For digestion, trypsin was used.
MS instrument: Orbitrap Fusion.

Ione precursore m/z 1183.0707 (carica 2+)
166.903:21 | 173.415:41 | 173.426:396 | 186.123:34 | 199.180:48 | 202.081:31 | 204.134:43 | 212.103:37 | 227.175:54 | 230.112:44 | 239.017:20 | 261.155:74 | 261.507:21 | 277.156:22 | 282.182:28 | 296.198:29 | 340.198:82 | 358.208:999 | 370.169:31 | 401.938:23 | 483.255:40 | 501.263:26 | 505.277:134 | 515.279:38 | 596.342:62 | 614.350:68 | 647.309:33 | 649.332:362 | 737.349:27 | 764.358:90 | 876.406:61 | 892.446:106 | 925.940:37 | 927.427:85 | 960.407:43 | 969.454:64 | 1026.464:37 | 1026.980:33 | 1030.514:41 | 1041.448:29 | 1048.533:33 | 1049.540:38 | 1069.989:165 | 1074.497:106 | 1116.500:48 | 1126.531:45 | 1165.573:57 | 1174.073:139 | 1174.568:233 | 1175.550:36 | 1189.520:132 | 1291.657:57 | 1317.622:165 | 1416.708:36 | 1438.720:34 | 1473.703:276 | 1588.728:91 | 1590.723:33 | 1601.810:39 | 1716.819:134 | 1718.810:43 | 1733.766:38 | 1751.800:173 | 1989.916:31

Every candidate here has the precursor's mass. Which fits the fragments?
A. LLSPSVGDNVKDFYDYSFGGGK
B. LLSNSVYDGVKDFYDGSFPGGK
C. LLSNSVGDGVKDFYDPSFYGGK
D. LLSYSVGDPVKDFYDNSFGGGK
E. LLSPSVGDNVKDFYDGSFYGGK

B
Match counts for b and y ions: 6 for A, 29 for B, 12 for C, 6 for D and 6 for E.

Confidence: 0.99
Identified fragments: 358.208: y4 | 649.332: y7 | 1473.703: y14 | 1174.568: parent-NH3(2+) | 1751.800: y16 | 1069.989: y20(2+) | 1317.622: y12 | 1174.073: parent-H2O(2+) | 1716.819: b15 | 505.277: y5 | 1189.520: y11 | 1074.497: y10 | 892.446: b8 | 1588.728: y15 | 764.358: y8 | 927.427: y9 | 340.198: y4-H2O | 261.155: y3 | 614.350: b6 | 969.454: y18(2+) | 596.342: b6-H2O | 876.406: y16(2+) | 1291.657: b12 | 227.175: b2 | 199.180: a2 | 1126.531: y21(2+) | 204.134: y2 | 1030.514: b10-H2O | 1601.810: b14 | 515.279: b5 | 1733.766: y16-H2O | 1049.540: b10 13C | 925.940: y17(2+) | 212.103: int(PGG) | 1026.464: y19(2+) | 1438.720: b13 | 186.123: y2-H2O | 1048.533: b10 | 1989.916: b18-H2O | 202.081: int(SN) | 296.198: b3-H2O | 737.349: y14(2+)